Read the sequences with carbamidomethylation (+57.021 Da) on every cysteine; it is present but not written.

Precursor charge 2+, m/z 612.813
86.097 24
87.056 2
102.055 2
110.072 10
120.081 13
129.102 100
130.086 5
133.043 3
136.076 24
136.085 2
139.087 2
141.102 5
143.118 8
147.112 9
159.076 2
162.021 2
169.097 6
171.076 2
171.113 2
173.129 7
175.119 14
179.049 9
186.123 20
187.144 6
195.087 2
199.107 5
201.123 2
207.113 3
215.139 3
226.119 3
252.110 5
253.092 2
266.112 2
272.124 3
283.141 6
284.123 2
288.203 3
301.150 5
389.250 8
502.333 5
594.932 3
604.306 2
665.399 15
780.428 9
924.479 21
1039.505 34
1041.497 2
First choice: GKDGSDYITLR
Confidence: firm, 99%
Mods: none
Intensity explained: 49%
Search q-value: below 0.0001
Measured neutral mass: 1223.611 Da
Assignments: y9 at 1039.505 | immonium L/I at 86.097 | immonium Y at 136.076 | y8 at 924.479 | b2 at 186.123 | y5 at 665.399 | y1 at 175.119 | y6 at 780.428 | y3 at 389.250 | b2-NH3 at 169.097 | int IT-CO at 187.144 | b3-H2O at 283.141 | y4 at 502.333 | b3 at 301.150 | int IT at 215.139 | y2 at 288.203 | parent-NH3++ at 604.306 | b3-NH3 at 284.123

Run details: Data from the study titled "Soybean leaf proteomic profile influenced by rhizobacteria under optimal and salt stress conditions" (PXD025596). The origin of the sample is Glycine max. Proteolytic enzyme: trypsin. The spectra were recorded on Q Exactive HF.